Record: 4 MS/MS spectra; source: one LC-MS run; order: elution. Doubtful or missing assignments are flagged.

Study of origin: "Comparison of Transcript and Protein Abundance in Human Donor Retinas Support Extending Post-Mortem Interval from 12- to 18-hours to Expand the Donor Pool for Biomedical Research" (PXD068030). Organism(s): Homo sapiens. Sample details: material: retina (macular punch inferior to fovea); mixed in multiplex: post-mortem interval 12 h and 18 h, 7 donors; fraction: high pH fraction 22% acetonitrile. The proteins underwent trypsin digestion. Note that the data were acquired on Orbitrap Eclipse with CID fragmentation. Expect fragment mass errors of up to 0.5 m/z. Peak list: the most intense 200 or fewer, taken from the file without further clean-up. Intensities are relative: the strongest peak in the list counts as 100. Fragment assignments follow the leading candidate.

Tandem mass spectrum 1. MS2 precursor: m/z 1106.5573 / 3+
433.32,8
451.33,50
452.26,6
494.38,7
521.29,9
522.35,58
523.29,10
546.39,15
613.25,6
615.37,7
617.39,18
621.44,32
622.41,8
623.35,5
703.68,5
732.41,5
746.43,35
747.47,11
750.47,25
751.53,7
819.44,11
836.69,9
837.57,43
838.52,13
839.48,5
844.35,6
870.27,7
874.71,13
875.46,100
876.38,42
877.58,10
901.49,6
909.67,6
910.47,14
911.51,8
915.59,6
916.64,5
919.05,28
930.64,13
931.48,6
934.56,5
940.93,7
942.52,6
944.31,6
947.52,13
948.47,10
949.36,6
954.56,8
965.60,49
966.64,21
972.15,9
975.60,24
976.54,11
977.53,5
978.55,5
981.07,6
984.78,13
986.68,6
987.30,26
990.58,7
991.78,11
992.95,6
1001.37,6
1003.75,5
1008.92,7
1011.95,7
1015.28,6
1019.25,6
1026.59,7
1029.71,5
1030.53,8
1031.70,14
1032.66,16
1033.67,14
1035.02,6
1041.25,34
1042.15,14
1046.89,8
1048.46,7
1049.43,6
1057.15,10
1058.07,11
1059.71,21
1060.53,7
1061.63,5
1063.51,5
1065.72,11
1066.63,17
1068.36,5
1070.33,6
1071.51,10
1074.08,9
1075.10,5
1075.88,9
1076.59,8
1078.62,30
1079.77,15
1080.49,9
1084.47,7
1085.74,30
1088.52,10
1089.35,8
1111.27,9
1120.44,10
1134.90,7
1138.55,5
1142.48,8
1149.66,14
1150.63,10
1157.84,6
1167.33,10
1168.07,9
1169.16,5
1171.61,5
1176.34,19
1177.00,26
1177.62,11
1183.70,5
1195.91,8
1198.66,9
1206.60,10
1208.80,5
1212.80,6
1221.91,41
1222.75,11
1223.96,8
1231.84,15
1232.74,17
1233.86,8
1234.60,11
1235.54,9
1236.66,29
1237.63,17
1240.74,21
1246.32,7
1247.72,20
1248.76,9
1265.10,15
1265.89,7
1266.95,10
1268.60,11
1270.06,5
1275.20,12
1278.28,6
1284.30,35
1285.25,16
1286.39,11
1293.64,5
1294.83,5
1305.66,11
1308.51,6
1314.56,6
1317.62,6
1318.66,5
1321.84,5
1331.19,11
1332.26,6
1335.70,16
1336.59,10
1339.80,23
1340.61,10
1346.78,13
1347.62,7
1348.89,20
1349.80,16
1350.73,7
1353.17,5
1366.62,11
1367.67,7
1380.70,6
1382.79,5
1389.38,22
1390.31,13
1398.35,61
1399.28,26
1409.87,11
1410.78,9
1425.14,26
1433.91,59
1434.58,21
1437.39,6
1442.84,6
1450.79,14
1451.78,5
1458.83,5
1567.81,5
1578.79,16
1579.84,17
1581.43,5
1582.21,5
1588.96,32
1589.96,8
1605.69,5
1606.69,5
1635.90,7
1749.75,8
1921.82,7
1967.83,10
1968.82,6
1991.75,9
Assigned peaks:
m/z 451.33: y1 +K(+304.21)
m/z 522.35: y2 +A
m/z 621.44: y3 +V
m/z 750.47: y4 +E
m/z 837.57: y5 +S
m/z 965.60: y6 +Q
m/z 1078.62: y7 +I
m/z 1149.66: y8 +A
m/z 1236.66: y9 +S
m/z 1349.80: y10 +L
m/z 1567.81: y12 +SM
m/z 991.78: y16 2+
m/z 1221.91: y20 2+
m/z 1442.84: y24 2+
m/z 546.39: b2 +(+304.21)-QL
m/z 617.39: b3 +A
m/z 746.43: b4 +E
m/z 1234.60: b8
m/z 1335.70: b9 +T
m/z 1450.79: b10 +D
m/z 1578.79: b11 +Q
m/z 1749.75: b13 +GN
m/z 919.05: b14 2+ +S
m/z 1967.83: b15 +M
m/z 1041.25: b16 2+ +L
m/z 1084.47: b17 2+ +S
m/z 1240.74: b20 2+ +AIQ
m/z 1284.30: b21 2+ +S
m/z 1348.89: b22 2+ +E
m/z 1398.35: b23 2+ +V
m/z 1433.91: b24 2+ +A
m/z 732.41: y4-H2O
m/z 819.44: y5-H2O
m/z 947.52: y6-H2O
m/z 954.56: b6-H2O
m/z 1317.62: b9-H2O
m/z 975.60: b15-H2O 2+
m/z 1275.20: b21-H2O 2+
m/z 1339.80: b22-H2O 2+
m/z 1206.60: a8
m/z 433.32: b1 or y1-H2O
m/z 875.46: b5 or b13 2+
m/z 452.26: y1 iso1
m/z 523.29: y2 iso1
m/z 622.41: y3 iso1
m/z 747.47: b4 iso1
m/z 751.53: y4 iso1
m/z 838.52: y5 iso1
m/z 948.47: y6-H2O iso1
m/z 966.64: y6 iso1
m/z 1079.77: y7 iso1
m/z 1150.63: y8 iso1
m/z 1235.54: b8 iso1
m/z 1237.63: y9 iso1
m/z 1336.59: b9 iso1
m/z 1451.78: b10 iso1
m/z 1579.84: b11 iso1
m/z 1968.82: b15 iso1
First choice: (+304.21)-QLAEEPM(+15.99)DTDQGNSMLSAIQSEVAK(+304.21) selected as M+1
ID confidence: 0.80
Lower-ranked matches: (+304.21)-QLAEEP(+15.99)MDTDQGNSMLSAIQSEVAK(+304.21) selected as M+1, probability 0.15

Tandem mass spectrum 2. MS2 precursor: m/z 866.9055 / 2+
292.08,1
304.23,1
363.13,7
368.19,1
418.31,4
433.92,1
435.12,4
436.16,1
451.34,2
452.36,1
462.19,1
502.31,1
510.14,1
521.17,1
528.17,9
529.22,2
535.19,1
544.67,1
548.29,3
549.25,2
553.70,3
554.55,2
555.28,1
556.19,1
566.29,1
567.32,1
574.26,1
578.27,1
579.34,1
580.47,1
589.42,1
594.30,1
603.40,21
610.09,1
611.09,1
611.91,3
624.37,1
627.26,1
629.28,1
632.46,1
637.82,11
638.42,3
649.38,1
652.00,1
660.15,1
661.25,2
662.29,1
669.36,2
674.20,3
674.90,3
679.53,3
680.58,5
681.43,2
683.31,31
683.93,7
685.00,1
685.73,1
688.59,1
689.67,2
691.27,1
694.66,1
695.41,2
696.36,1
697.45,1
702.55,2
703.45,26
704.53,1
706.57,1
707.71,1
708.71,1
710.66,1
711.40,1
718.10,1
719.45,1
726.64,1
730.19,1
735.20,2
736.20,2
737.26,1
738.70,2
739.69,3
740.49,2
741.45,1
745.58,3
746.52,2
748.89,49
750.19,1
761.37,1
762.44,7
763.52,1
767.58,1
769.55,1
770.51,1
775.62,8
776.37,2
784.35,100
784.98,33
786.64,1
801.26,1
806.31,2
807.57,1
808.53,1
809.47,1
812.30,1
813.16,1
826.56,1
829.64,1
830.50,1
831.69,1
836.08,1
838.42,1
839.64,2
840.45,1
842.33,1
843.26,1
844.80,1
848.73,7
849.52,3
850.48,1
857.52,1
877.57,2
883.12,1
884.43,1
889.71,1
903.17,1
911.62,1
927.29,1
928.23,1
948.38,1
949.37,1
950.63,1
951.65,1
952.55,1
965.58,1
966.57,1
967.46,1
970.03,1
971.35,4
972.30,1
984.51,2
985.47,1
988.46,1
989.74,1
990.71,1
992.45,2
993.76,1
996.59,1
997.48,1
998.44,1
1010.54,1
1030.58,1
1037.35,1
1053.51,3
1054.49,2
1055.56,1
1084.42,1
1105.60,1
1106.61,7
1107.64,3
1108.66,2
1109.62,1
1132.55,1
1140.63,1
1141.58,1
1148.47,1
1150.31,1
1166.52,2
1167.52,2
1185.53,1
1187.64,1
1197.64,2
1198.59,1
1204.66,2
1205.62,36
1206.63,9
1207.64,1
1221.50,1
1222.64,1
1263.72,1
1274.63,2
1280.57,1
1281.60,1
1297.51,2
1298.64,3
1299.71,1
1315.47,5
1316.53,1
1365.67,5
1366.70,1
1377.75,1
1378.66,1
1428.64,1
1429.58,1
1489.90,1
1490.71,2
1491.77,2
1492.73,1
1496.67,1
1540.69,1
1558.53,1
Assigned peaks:
m/z 528.17: y4
m/z 971.35: y8
m/z 1315.47: y11 +C(+57.02)AL
m/z 418.31: b1 +(+304.21)-I
m/z 762.44: b4 +C(+57.02)AL
m/z 992.45: b6 +DD
m/z 1106.61: b7 +N
m/z 1205.62: b8 +V
m/z 1365.67: b9 +C(+57.02)
m/z 1297.51: y11-H2O
m/z 529.22: y4 iso1
m/z 763.52: b4 iso1
m/z 972.30: y8 iso1
m/z 1107.64: b7 iso1
m/z 1206.63: b8 iso1
m/z 1316.53: y11 iso1
m/z 1366.70: b9 iso1
First choice: (+304.21)-IC(+57.02)ALDDNVC(+57.02)MAF
ID confidence: 0.90
Lower-ranked matches: none
Precursor mass error: +0.6 ppm
Matched intensity: 16%
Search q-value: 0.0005
Stretches of unproven order: C2-L4, M10-F12

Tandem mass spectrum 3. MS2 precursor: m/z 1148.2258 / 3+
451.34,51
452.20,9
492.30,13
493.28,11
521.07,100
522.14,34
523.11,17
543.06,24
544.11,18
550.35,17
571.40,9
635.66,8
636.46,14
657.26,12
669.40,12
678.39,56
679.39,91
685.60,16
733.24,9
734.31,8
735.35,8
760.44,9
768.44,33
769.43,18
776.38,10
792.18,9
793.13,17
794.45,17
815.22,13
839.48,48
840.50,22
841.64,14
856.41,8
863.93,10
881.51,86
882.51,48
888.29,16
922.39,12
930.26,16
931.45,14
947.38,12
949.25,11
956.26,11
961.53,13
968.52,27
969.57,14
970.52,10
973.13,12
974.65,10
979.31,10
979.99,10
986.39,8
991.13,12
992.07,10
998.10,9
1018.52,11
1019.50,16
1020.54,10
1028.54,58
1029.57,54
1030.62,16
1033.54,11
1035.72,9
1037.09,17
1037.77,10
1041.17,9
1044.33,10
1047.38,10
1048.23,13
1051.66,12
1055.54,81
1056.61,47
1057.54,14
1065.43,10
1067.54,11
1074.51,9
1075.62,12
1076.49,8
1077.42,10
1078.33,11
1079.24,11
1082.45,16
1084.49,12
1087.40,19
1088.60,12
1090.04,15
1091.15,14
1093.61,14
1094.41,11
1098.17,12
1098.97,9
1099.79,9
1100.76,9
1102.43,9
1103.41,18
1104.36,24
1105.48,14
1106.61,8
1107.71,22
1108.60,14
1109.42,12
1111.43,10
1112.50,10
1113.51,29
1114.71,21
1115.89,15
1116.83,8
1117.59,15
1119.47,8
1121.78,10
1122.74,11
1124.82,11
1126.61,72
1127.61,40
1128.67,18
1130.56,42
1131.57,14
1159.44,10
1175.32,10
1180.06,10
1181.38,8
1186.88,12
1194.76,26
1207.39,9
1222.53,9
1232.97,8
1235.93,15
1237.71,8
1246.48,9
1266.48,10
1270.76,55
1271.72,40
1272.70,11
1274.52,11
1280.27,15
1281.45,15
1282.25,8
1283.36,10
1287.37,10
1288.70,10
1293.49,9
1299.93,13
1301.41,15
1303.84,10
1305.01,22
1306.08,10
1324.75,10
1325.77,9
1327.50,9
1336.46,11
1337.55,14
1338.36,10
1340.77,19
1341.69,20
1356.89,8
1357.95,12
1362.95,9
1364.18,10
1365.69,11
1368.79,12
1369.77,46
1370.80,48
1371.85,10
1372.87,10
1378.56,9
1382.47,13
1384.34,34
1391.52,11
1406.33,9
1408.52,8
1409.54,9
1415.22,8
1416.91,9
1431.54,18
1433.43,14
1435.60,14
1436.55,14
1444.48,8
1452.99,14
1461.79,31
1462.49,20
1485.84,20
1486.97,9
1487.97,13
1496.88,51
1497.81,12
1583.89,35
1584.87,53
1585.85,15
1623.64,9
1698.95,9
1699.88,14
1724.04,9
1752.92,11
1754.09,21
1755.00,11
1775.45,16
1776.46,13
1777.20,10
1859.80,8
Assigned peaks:
m/z 451.34: y1 +K(+304.21)
m/z 550.35: y2 +V
m/z 679.39: y3 +E
m/z 839.48: y4 +C(+57.02)
m/z 968.52: y5 +E
m/z 1055.54: y6 +S
m/z 1126.61: y7 +A
m/z 1340.77: y9 +DV
m/z 1037.09: y15 2+
m/z 1370.80: b9
m/z 1485.84: b10 +D
m/z 1584.87: b11 +V
m/z 1699.88: b12 +D
m/z 1194.76: b18 2+
m/z 1496.88: b23 2+
m/z 452.20: y1 iso1
m/z 840.50: y4 iso1
m/z 969.57: y5 iso1
m/z 1056.61: y6 iso1
m/z 1127.61: y7 iso1
m/z 1371.85: b9 iso1
m/z 1486.97: b10 iso1
m/z 1585.85: b11 iso1
First choice: (+304.21)-YSN(+0.98)VIFLEVDVDDC(+57.02)QDVASEC(+57.02)EVK(+304.21)
ID confidence: 0.70
Lower-ranked matches: none

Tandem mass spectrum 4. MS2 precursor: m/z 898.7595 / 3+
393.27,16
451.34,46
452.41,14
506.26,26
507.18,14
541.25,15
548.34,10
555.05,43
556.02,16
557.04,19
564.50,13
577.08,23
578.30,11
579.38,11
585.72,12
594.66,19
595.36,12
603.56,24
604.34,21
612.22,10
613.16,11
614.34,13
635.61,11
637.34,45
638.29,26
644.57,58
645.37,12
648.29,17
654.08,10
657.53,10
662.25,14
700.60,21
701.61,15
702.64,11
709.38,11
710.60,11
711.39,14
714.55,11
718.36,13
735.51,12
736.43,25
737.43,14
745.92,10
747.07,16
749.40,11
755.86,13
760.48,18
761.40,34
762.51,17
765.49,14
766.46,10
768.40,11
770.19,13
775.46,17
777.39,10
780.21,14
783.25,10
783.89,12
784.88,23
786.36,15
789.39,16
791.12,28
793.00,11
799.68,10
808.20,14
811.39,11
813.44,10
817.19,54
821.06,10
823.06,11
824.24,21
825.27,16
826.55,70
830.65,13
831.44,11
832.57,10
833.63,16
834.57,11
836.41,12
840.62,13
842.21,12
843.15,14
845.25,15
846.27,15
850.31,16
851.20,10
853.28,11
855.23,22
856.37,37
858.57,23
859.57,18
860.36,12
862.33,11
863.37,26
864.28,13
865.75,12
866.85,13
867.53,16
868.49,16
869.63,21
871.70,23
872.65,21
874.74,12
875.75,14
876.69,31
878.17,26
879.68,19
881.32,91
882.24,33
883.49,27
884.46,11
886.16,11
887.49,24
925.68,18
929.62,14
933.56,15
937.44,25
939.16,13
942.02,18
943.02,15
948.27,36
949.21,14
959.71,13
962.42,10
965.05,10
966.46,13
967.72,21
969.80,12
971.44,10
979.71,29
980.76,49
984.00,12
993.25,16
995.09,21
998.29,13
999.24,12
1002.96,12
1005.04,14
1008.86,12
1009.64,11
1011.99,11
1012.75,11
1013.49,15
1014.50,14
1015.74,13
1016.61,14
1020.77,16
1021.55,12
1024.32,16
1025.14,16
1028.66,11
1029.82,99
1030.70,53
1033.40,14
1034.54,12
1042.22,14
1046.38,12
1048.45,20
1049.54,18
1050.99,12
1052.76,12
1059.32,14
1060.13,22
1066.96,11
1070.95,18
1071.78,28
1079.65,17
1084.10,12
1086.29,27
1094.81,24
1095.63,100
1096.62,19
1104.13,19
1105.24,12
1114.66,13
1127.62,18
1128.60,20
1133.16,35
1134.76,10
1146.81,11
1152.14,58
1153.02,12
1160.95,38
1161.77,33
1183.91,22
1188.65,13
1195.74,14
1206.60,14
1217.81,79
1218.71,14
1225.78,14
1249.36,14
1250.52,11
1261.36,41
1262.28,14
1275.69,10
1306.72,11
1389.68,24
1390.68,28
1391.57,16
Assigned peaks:
m/z 506.26: y4
m/z 637.34: y5 +M
m/z 736.43: y6 +V
m/z 883.49: y7 +F
m/z 1127.62: y9 +DE
m/z 1389.68: y11 +DF
m/z 881.32: y15 2+
m/z 648.29: b3 +(+304.21)-EVD
m/z 761.40: b4 +L
m/z 876.69: b5 +N(+0.98)
m/z 933.56: b6 +G
m/z 1048.45: b7 +D
m/z 1206.60: b9 +GT
m/z 1029.82: b16 2+
m/z 1160.95: b18 2+ +MM
m/z 644.57: b10-H2O 2+
m/z 737.43: y6 iso1
m/z 762.51: b4 iso1
m/z 884.46: y7 iso1
First choice: (+304.21)-EVDLN(+0.98)GDGTVDFDEFVMMLSR
ID confidence: 0.90
Lower-ranked matches: none
Precursor mass error: +1.5 ppm
Matched intensity: 16%
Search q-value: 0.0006
Stretches of unproven order: E1-D3, G8-T9, D11-F12, D13-E14, L19-R21